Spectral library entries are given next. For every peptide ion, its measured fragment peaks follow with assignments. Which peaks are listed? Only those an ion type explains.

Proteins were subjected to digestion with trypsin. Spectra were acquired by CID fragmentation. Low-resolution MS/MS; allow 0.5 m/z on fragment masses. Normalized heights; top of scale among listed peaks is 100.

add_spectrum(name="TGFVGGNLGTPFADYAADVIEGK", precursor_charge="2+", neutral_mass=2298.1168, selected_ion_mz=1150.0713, ions=[
    (446.36,5,"y4"),
    (447.29,2,"y4 M+1"),
    (545.29,4,"y5"),
    (616.41,4,"b7-NH3"),
    (617.32,2,"b7-NH3 M+1"),
    (660.37,4,"y6"),
    (728.44,4,"b8-H2O"),
    (729.40,10,"b8-NH3"),
    (730.45,2,"b8-NH3 M+1"),
    (731.48,6,"y7"),
    (746.55,5,"b8"),
    (747.57,2,"b8 M+1"),
    (802.46,6,"y8"),
    (886.55,12,"b10-H2O"),
    (887.45,13,"b10-NH3"),
    (888.39,4,"b10-NH3 M+1"),
    (904.51,8,"b10"),
    (905.52,2,"b10 M+1"),
    (947.96,3,"y19^2"),
    (965.52,9,"y9"),
    (966.57,4,"y9 M+1"),
    (1071.30,3,"y21^2"),
    (1201.65,3,"b13-H2O"),
    (1334.74,4,"b14"),
    (1395.74,100,"y13"),
    (1396.71,59,"y13 M+1"),
    (1496.75,12,"y14"),
    (1497.80,9,"b15"),
    (1498.79,2,"b15 M+1"),
    (1535.79,6,"y15-H2O"),
    (1536.88,4,"y15-H2O M+1"),
    (1553.79,36,"y15"),
    (1554.76,28,"y15 M+1"),
    (1666.84,9,"y16"),
    (1667.93,5,"y16 M+1")
])
Conf.: very likely, 90%
Also possible: TGFVGGNLGTPFADYAADVLEGK (long shot, 10%)